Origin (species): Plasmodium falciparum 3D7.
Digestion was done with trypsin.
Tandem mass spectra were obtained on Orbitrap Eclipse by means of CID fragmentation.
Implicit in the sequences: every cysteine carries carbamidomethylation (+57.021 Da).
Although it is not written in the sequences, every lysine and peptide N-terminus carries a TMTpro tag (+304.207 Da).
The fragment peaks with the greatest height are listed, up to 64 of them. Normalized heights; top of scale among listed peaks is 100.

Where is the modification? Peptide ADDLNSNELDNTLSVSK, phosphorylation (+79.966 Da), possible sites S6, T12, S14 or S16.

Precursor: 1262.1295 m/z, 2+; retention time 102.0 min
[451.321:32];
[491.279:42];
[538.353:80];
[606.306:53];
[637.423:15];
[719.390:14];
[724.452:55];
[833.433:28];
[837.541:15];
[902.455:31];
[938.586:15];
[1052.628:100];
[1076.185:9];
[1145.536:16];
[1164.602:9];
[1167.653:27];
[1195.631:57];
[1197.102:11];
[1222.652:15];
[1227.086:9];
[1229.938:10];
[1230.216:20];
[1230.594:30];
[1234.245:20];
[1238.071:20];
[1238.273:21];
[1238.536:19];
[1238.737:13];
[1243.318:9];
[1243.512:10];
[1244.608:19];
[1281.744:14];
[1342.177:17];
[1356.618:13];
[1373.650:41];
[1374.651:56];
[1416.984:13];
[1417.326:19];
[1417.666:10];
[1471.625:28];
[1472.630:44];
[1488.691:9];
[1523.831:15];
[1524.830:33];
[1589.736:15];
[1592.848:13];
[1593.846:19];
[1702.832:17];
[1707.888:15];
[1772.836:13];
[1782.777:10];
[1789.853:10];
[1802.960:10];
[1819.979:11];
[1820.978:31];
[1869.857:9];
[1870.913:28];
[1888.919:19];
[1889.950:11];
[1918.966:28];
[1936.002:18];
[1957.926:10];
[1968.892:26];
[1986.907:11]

S6 accounts for y7 at 1052.628, y8 at 1167.653 and b10 at 1471.625, which T12 cannot do. Agreement with y4 at 724.452, y7 at 1052.628 and b10 at 1471.625 is found for S6 but not for S14. Evidence: y2 at 538.353, y4 at 724.452 and y7 at 1052.628. Fits S6. Does not fit S16. Result: site S6, ADDLNS(+79.97)NELDNTLSVSK.

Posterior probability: 0.99
Peak assignments: 451.32: y1 | 491.28: b2 | 538.35: y2 | 606.31: b3 | 637.42: y3 | 719.39: b4 | 724.45: y4 | 833.43: b5 | 837.54: y5 | 902.46: b6-H3PO4 | 938.59: y6 | 1052.63: y7 | 1145.54: b8-H3PO4 | 1167.65: y8 | 1243.51: b8 | 1373.65: b10-H3PO4 | 1374.65: b10-H3PO4 13C | 1471.63: b10 | 1472.63: b10 13C | 1523.83: y11 | 1592.85: y12-H3PO4 | 1593.85: y12-H3PO4 13C | 1782.78: b13-NH3 | 1819.98: y14-H3PO4 | 1968.89: b15-NH3